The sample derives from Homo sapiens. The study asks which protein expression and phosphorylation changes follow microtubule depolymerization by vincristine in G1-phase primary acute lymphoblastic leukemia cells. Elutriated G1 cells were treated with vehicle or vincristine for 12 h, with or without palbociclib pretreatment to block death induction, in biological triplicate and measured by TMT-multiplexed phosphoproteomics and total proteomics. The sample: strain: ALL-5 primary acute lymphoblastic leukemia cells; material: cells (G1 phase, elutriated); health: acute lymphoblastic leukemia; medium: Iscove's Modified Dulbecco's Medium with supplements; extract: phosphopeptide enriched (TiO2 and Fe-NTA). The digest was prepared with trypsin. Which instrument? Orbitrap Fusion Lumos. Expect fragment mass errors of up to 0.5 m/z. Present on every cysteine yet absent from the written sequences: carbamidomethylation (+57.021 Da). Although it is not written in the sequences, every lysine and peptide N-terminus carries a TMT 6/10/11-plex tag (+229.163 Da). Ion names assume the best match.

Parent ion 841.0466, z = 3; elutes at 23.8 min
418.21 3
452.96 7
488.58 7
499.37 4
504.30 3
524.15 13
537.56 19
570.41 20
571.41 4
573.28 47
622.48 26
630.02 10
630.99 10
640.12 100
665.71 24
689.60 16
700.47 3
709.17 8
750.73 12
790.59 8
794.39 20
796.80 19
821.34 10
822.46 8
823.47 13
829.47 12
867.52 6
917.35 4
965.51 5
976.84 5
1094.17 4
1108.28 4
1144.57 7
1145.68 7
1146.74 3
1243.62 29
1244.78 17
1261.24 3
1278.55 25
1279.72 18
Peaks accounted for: y6 = 622.48, b11 2+ = 573.28, b12 2+ = 630.02, b13 2+ = 665.71, b22 2+ = 1108.28, y14-H3PO4 = 1278.55, b16-H3PO4 2+ = 794.39, y14-H3PO4 iso1 = 1279.72
Proposed peptides:
1. SVSTSSPAGAAIASTS[+79.9663]GASNNSSSN (confidence 20%)
2. SVSTSSPAGAAIAS[+79.9663]TSGASNNSSSN (confidence 15%)
3. SVSTSSPAGAAIAST[+79.9663]SGASNNSSSN (confidence 10%)
4. SVSTSSPAGAAIASTSGASNNS[+79.9663]SSN (confidence 5%)
5. none of these (confidence 50%)